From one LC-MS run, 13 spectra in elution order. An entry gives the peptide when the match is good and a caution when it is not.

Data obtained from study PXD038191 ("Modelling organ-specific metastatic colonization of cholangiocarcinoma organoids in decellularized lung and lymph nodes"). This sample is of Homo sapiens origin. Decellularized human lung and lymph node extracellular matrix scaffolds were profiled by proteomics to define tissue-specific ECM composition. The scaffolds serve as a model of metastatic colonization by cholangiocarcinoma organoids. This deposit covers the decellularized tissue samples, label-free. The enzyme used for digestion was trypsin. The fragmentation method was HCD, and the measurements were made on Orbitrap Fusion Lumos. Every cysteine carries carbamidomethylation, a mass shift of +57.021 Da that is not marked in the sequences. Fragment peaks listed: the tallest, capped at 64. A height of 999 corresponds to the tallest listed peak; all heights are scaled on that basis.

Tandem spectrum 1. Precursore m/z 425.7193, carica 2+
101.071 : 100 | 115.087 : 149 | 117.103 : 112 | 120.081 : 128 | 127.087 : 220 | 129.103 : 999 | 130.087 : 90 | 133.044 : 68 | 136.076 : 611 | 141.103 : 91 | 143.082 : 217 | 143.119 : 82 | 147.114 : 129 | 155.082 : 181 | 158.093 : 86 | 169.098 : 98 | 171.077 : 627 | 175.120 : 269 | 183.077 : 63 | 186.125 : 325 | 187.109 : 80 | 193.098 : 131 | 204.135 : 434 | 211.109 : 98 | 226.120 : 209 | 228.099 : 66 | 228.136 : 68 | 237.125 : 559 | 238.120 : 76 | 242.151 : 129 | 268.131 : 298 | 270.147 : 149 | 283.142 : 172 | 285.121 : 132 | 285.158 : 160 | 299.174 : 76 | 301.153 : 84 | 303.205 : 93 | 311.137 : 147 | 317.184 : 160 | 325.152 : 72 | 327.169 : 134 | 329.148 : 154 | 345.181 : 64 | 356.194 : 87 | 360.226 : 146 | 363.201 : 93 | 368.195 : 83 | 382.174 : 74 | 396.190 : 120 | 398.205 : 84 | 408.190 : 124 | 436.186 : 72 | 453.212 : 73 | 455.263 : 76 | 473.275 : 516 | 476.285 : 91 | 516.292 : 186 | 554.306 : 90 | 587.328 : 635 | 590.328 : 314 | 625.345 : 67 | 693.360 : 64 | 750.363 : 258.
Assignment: VCNLTSR picked at isotope +1
Chance of being right: 85%
Could also be: anything else [15%]
Chemical formula: C33H60N12O12S
Peak labels:
m/z 133.044: immonium C(cam)
m/z 158.093: y1-NH3
m/z 175.120: y1
m/z 363.201: y3
m/z 476.285: y4
m/z 590.328: y5
m/z 750.363: y6

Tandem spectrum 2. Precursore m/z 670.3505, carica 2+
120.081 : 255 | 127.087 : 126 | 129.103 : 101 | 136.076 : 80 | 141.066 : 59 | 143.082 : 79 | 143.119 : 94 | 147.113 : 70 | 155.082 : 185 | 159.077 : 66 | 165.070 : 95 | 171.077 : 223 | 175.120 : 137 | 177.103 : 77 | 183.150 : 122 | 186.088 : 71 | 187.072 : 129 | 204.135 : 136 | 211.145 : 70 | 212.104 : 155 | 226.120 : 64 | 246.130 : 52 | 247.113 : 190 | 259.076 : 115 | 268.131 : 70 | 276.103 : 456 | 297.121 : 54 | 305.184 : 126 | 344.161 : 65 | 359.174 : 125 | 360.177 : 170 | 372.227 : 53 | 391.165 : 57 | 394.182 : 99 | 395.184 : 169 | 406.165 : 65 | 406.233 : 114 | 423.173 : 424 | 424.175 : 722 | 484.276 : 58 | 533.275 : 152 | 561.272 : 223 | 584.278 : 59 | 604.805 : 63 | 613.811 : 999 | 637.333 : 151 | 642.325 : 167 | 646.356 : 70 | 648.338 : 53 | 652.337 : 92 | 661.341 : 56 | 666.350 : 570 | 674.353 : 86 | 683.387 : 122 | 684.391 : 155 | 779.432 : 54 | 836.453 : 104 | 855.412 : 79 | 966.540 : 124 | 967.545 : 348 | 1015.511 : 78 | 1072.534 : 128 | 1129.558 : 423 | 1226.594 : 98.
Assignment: no confident match

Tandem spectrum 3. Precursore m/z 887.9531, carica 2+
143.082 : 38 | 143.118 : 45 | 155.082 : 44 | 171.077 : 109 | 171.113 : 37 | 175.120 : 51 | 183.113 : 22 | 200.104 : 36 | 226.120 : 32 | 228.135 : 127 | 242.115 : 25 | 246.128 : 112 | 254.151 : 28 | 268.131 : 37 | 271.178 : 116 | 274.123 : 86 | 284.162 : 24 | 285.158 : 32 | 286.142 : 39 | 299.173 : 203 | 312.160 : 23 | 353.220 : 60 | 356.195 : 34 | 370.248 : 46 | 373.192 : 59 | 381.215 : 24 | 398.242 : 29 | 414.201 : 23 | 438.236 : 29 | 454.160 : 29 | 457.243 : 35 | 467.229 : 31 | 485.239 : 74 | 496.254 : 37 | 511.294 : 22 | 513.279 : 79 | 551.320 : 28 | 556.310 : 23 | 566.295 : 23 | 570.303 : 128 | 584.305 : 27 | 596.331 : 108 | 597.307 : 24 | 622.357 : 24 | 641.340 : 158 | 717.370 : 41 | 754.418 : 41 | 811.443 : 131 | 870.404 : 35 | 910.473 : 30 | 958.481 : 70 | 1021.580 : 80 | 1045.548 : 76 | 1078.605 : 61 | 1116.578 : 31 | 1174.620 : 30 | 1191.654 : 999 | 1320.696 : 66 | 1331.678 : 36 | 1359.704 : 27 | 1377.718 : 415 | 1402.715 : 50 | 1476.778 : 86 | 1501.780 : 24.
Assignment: CLVASQAPHTITWYK
Chance of being right: 85%
Could also be: anything else [15%]
Chemical formula: C81H123N21O22S
Peak labels:
m/z 246.128: a2
m/z 274.123: b2
m/z 373.192: b3
m/z 496.254: y3
m/z 597.307: y4
m/z 811.443: y6
m/z 1045.548: y8
m/z 1116.578: y9
m/z 1331.678: y11
m/z 1402.715: y12
m/z 1501.780: y13

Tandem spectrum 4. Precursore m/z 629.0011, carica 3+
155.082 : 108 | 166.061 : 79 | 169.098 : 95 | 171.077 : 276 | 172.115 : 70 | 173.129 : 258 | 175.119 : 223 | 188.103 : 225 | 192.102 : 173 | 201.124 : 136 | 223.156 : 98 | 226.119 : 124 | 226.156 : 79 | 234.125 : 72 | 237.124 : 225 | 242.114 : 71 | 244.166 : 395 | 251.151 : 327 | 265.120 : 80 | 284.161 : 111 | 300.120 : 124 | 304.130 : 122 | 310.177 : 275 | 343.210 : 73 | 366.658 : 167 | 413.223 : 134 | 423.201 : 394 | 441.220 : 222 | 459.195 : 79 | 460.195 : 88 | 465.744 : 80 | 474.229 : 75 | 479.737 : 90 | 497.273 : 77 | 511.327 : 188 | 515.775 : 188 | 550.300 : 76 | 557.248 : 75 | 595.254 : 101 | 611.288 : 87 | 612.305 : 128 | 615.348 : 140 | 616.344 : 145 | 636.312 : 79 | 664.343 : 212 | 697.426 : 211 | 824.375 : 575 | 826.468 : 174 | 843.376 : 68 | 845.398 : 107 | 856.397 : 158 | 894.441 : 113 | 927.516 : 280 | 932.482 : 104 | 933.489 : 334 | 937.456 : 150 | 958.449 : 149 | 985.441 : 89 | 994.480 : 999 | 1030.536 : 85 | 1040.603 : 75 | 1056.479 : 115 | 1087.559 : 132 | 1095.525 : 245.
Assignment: LHINHN[Deamidated]N[Deamidated]LTESVGPLPK
Chance of being right: 45%
Could also be: LHIN[Deamidated]HNN[Deamidated]LTESVGPLPK [30%]; LHIN[Deamidated]HN[Deamidated]NLTESVGPLPK [20%]
The peaks do not settle the modification site.
Peak labels (first sequence):
m/z 223.156: a2
m/z 226.156: y2-H2O
m/z 244.166: y2
m/z 251.151: b2
m/z 423.201: b7++
m/z 479.737: b8++
m/z 511.327: y5
m/z 697.426: y7
m/z 826.468: y8
m/z 845.398: b7
m/z 927.516: y9
m/z 1040.603: y10

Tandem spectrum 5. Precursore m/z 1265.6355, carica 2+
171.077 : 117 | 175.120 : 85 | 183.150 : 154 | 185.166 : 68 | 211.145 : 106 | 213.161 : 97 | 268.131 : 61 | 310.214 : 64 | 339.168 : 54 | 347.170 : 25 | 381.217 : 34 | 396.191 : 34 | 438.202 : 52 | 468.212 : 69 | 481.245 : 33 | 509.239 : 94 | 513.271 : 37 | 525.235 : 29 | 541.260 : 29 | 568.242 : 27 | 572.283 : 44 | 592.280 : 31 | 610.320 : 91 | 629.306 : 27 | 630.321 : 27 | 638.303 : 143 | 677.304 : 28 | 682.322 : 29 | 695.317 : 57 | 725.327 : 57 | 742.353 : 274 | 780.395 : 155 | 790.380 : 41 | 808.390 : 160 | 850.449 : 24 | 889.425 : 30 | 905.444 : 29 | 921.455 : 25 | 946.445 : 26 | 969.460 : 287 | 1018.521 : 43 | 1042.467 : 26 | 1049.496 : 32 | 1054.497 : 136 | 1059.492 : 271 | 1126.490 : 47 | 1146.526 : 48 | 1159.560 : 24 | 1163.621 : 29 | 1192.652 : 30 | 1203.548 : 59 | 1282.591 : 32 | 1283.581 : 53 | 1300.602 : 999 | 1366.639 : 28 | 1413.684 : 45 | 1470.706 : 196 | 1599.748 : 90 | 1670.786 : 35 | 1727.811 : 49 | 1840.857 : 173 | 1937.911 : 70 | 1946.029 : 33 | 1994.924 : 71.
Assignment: IVPLP[Oxidation]GPP[Oxidation]GAEGLPGSP[Oxidation]GFP[Oxidation]GPQGDR
Chance of being right: 75%
Could also be: anything else [25%]
Peak labels:
m/z 171.077: internal P[Oxidation]G
m/z 175.120: y1
m/z 183.150: internal PL-CO
m/z 185.166: a2
m/z 211.145: internal PL
m/z 213.161: b2
m/z 268.131: internal P[Oxidation]GP
m/z 310.214: b3
m/z 339.168: internal PP[Oxidation]GA
m/z 347.170: y3
m/z 381.217: internal PLP[Oxidation]G
m/z 396.191: internal P[Oxidation]GPQ
m/z 438.202: internal P[Oxidation]GPP[Oxidation]G
m/z 468.212: internal PP[Oxidation]GAE
m/z 509.239: internal P[Oxidation]GPP[Oxidation]GA
m/z 525.235: internal PP[Oxidation]GAEG
m/z 568.242: internal P[Oxidation]GPQGD
m/z 572.283: y5
m/z 629.306: y6
m/z 725.327: y7-NH3
m/z 742.353: y7
m/z 889.425: y8
m/z 946.445: y9
m/z 969.460: y20++
m/z 1042.467: y10-NH3
m/z 1054.497: y22++
m/z 1059.492: y10
m/z 1146.526: y11
m/z 1159.560: y24++
m/z 1203.548: y12
m/z 1282.591: y13-H2O
m/z 1283.581: y13-NH3
m/z 1300.602: y13
m/z 1413.684: y14
m/z 1470.706: y15
m/z 1599.748: y16
m/z 1670.786: y17
m/z 1727.811: y18
m/z 1840.857: y19
m/z 1937.911: y20
m/z 1994.924: y21

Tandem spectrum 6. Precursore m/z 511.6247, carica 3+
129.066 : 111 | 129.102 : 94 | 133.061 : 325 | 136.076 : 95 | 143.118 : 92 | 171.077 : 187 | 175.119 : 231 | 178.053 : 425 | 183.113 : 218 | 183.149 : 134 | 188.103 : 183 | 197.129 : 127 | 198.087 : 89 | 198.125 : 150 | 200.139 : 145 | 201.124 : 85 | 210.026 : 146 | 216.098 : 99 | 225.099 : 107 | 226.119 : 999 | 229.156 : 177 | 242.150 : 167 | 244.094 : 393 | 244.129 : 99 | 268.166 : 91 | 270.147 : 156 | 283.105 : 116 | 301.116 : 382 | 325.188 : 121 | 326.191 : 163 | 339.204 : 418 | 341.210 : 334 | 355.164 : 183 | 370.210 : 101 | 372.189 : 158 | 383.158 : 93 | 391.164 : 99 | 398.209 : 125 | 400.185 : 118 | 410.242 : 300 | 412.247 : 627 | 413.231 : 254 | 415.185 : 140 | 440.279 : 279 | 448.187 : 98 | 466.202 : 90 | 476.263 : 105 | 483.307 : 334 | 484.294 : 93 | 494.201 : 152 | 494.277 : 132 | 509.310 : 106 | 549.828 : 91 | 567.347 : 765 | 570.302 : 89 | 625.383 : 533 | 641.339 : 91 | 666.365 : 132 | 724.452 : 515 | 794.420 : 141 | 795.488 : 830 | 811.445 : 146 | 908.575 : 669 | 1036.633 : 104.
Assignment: N[Deamidated]QGVPQIAVLVTHR
Chance of being right: 60%
Could also be: NQ[Deamidated]GVPQIAVLVTHR [40%]
The peaks do not settle the modification site.
Peak labels (first sequence):
m/z 175.119: y1
m/z 216.098: a2
m/z 244.094: b2
m/z 283.105: b3-H2O
m/z 301.116: b3
m/z 325.188: internal VPQ
m/z 339.204: internal PQI
m/z 372.189: a4
m/z 383.158: b4-NH3
m/z 400.185: b4
m/z 410.242: internal PQIA
m/z 413.231: y3
m/z 509.310: internal PQIAV
m/z 567.347: y10++
m/z 625.383: y5
m/z 724.452: y6
m/z 795.488: y7
m/z 908.575: y8
m/z 1036.633: y9

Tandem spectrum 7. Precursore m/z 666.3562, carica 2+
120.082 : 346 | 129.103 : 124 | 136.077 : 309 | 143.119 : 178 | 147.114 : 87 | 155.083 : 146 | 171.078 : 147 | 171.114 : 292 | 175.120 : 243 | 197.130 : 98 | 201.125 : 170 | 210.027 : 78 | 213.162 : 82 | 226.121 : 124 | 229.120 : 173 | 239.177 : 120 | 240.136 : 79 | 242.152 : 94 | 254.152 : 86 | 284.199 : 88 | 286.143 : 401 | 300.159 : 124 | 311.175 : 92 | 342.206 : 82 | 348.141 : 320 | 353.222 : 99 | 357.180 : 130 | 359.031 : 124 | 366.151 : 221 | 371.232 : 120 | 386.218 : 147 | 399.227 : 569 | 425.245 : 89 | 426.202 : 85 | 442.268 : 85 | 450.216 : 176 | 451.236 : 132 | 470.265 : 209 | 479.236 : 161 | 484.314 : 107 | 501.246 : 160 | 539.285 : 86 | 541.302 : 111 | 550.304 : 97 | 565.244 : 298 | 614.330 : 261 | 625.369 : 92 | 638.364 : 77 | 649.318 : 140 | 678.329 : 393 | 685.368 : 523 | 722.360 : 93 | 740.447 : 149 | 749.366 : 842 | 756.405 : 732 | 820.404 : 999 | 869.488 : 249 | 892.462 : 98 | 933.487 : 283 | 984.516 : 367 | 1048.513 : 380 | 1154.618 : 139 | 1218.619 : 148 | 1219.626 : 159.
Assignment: IGLDLAALN[Deamidated]M[Oxidation]QR
Chance of being right: 98%
Chemical formula: C56H98N16O19S
Peak labels:
m/z 143.119: a2
m/z 171.114: b2
m/z 175.120: y1
m/z 284.199: b3
m/z 286.143: internal GLD
m/z 300.159: internal DLA
m/z 342.206: internal LDL
m/z 371.232: a4
m/z 386.218: y3-CH4SO
m/z 399.227: b4
m/z 450.216: y3
m/z 501.246: y4-CH4SO
m/z 565.244: y4
m/z 614.330: y5-CH4SO
m/z 678.329: y5
m/z 685.368: y6-CH4SO
m/z 749.366: y6
m/z 756.405: y7-CH4SO
m/z 820.404: y7
m/z 869.488: y8-CH4SO
m/z 933.487: y8
m/z 984.516: y9-CH4SO
m/z 1048.513: y9
m/z 1154.618: y11-CH4SO
m/z 1218.619: y11
m/z 1219.626: y11 isotope

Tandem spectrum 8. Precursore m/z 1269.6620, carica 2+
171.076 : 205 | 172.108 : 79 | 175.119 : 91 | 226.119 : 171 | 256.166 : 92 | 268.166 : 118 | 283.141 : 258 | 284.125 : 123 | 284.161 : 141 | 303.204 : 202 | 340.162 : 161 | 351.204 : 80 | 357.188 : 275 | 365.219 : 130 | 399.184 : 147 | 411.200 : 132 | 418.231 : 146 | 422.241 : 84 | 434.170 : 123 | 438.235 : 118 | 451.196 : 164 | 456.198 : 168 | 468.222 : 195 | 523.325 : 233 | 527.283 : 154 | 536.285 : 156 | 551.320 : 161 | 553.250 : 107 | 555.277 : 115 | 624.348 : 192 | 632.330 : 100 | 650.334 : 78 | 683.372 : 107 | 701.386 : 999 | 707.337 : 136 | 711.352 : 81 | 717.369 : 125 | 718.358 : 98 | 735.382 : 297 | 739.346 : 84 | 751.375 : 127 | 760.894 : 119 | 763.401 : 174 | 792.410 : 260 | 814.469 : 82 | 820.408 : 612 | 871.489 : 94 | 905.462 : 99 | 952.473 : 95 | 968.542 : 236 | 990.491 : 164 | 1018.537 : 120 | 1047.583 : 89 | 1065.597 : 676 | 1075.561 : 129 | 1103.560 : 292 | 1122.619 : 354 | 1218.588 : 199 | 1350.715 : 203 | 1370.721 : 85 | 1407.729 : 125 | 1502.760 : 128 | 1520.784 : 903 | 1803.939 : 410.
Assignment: GPQGQPGLP[Oxidation]GLP[Oxidation]GPMGPPGLP[Oxidation]GIDGVK
Chance of being right: 75%
Could also be: anything else [25%]
Peak labels:
m/z 171.076: internal P[Oxidation]G
m/z 226.119: internal PQ
m/z 268.166: internal PGL
m/z 283.141: b3
m/z 284.161: internal GLP[Oxidation]
m/z 303.204: y3
m/z 340.162: b4
m/z 365.219: internal PPGL
m/z 411.200: internal PQGQ
m/z 418.231: y4
m/z 438.235: internal PGLP[Oxidation]G
m/z 451.196: b5-NH3
m/z 468.222: b5
m/z 551.320: internal PGLP[Oxidation]GL
m/z 555.277: internal P[Oxidation]GIDGV
m/z 683.372: y7-H2O
m/z 701.386: y7
m/z 717.369: b8-H2O
m/z 718.358: b8-NH3
m/z 735.382: b8
m/z 760.894: y16++
m/z 814.469: y8
m/z 871.489: y9
m/z 968.542: y10
m/z 1018.537: b11
m/z 1047.583: y11-H2O
m/z 1065.597: y11
m/z 1122.619: y12
m/z 1350.715: y14
m/z 1407.729: y15
m/z 1502.760: y16-H2O
m/z 1520.784: y16
m/z 1803.939: y19

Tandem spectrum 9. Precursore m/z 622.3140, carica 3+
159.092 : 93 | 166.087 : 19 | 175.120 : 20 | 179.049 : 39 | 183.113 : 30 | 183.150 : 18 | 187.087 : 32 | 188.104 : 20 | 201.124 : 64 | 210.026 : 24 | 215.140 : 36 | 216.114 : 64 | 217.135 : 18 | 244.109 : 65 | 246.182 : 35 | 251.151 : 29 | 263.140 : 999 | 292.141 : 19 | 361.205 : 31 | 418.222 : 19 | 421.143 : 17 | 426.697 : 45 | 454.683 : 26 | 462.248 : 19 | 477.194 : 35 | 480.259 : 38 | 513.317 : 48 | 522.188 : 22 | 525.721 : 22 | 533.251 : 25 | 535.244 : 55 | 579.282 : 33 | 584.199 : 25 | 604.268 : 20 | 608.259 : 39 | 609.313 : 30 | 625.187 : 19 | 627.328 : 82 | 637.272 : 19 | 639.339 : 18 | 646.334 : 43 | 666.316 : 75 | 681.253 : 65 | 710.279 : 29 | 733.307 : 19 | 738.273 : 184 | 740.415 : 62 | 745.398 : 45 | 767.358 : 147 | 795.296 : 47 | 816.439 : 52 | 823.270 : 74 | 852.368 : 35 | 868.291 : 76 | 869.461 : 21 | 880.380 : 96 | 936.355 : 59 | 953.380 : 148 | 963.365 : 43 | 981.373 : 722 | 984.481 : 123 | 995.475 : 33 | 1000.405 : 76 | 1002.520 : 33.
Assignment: HLQTFLEN[Deamidated]ITSSMDVK picked at isotope +1
Chance of being right: 90%
Chemical formula: C81H130N20O28S
Peak labels:
m/z 246.182: y2
m/z 251.151: b2
m/z 462.248: b4-H2O
m/z 480.259: b4
m/z 579.282: y5
m/z 609.313: b5-H2O
m/z 627.328: b5
m/z 666.316: y6
m/z 740.415: b6
m/z 767.358: y7
m/z 869.461: b7
m/z 984.481: b8
m/z 995.475: y9

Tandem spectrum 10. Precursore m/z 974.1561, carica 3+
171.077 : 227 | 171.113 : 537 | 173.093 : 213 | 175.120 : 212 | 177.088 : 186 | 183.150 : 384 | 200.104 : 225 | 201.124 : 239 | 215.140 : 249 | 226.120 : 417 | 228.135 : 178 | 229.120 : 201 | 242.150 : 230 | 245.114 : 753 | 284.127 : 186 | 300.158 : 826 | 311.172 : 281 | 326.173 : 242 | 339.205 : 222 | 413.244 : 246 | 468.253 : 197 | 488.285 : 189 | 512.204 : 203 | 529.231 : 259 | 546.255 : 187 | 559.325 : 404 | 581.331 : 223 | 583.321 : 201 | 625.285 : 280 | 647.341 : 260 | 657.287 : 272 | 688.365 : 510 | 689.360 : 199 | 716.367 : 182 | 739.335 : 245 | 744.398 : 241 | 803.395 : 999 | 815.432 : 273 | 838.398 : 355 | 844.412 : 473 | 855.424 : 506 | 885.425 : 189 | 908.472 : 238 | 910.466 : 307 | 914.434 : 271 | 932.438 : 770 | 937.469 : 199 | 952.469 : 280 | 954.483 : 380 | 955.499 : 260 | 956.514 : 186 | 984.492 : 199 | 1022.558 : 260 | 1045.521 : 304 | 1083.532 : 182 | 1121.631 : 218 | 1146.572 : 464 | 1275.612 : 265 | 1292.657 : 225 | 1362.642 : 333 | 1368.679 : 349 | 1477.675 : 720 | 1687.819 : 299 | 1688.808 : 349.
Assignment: AVEIYASVAQLSPLDSETLEN[Deamidated]EANNIK picked at isotope +1
Chance of being right: 85%
Could also be: anything else [15%]
Chemical formula: C126H203N31O48
Peak labels:
m/z 171.113: b2
m/z 200.104: internal AQ
m/z 201.124: internal LS
m/z 215.140: internal TL
m/z 228.135: internal NI
m/z 229.120: internal VE
m/z 242.150: internal QL
m/z 300.158: b3
m/z 326.173: internal PLD
m/z 413.244: b4
m/z 488.285: y4
m/z 559.325: y5
m/z 647.341: b6
m/z 688.365: y6
m/z 716.367: b7-H2O
m/z 739.335: y13++
m/z 803.395: y7
m/z 815.432: b8-H2O
m/z 844.412: y15++
m/z 914.434: y8-H2O
m/z 932.438: y8
m/z 1045.521: y9
m/z 1146.572: y10
m/z 1275.612: y11
m/z 1362.642: y12
m/z 1477.675: y13
m/z 1687.819: y15

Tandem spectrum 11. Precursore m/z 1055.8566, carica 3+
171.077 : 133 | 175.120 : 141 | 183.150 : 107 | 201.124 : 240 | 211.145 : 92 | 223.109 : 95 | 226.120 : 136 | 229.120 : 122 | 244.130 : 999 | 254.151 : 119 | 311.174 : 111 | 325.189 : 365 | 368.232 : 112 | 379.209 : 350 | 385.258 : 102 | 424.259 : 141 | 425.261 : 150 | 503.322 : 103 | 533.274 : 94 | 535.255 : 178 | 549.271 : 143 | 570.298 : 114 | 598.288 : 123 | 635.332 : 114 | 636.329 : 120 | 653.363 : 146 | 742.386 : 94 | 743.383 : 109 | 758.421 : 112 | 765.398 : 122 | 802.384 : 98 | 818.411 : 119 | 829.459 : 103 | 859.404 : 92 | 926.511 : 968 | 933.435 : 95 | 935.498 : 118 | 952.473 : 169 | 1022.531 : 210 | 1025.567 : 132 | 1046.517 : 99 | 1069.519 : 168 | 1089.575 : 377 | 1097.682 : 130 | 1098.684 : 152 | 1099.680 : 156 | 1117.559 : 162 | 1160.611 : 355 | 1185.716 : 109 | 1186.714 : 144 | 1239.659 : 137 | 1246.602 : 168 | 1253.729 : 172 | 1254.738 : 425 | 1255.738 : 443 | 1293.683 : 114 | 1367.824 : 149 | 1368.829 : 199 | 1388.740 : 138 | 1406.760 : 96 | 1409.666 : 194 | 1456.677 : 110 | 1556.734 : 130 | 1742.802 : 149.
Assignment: ASN[Deamidated]GMEASITVTVTGTQGAN[Deamidated]LAYPAGSTQPIR
Chance of being right: 60%
Could also be: anything else [40%]
Peak labels:
m/z 175.120: y1
m/z 226.120: internal PAG
m/z 368.232: y3-NH3
m/z 385.258: y3
m/z 758.421: y7
m/z 829.459: y8
m/z 926.511: y9
m/z 1089.575: y10
m/z 1160.611: y11

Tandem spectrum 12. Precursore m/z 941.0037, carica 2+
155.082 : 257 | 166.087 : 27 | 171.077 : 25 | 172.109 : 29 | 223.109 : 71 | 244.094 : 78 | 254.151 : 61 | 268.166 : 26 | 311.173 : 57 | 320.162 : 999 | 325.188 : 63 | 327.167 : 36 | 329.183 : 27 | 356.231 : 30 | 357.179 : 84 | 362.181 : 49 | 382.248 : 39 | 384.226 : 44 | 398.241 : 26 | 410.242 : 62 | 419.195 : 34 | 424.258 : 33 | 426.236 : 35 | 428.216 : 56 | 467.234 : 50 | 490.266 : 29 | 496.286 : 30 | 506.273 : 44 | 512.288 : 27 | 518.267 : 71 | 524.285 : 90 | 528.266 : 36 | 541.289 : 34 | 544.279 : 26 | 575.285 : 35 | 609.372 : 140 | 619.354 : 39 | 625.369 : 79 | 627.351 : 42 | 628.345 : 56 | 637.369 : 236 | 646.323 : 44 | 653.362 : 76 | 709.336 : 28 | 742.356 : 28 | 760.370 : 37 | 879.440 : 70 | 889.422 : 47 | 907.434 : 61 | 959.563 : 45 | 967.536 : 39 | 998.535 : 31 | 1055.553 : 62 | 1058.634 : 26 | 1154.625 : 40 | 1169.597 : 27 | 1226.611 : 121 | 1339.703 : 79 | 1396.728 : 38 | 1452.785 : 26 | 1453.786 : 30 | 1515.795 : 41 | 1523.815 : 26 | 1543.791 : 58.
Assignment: DQLAILGSDFAFSQVLR picked at isotope +1
Chance of being right: 90%
Chemical formula: C85H134N22O26
Peak labels:
m/z 244.094: b2
m/z 329.183: a3
m/z 357.179: b3
m/z 428.216: b4
m/z 541.289: b5
m/z 967.536: y8
m/z 1169.597: y10
m/z 1226.611: y11
m/z 1339.703: y12
m/z 1452.785: y13
m/z 1453.786: y13 isotope
m/z 1523.815: y14

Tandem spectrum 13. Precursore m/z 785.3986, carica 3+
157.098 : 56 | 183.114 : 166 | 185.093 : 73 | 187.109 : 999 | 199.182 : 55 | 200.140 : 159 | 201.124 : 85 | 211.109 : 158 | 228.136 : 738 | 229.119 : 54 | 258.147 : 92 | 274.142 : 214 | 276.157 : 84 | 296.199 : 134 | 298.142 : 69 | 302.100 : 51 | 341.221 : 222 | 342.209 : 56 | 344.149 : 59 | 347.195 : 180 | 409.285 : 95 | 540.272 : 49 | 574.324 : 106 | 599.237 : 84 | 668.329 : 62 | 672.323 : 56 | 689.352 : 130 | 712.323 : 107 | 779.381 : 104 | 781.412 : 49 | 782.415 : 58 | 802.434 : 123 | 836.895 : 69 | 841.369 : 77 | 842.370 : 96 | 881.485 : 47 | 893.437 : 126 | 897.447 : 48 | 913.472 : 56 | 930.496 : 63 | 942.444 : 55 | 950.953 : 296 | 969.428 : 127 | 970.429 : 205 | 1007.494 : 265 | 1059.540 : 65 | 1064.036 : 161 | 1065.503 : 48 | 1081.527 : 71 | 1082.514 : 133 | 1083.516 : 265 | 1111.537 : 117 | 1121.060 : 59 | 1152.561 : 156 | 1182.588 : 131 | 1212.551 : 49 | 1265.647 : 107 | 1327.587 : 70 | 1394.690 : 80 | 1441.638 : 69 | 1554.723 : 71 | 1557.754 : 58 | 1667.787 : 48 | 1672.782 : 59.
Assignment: LNLLDLDYELAEQLDNIAEK + a sodium ion in place of a proton (+21.982 Da) (site open)
Chance of being right: 90%
Peak labels:
m/z 200.140: a2
m/z 201.124: internal LD-CO
m/z 211.109: b2-NH3
m/z 228.136: b2
m/z 229.119: internal LD
m/z 258.147: y2-H2O
m/z 276.157: y2
m/z 341.221: b3
m/z 344.149: internal DLD
m/z 347.195: y3
m/z 574.324: y5
m/z 672.323: y6-NH3
m/z 689.352: y6
m/z 779.381: y13++
m/z 802.434: y7
m/z 836.895: y14++
m/z 893.437: y15++
m/z 913.472: y8-NH3
m/z 930.496: y8
m/z 942.444: y16-NH3++
m/z 950.953: y16++
m/z 1007.494: y17++
m/z 1059.540: y9
m/z 1064.036: y18++
m/z 1111.537: b9
m/z 1121.060: y19++
m/z 1394.690: y12
m/z 1557.754: y13
m/z 1672.782: y14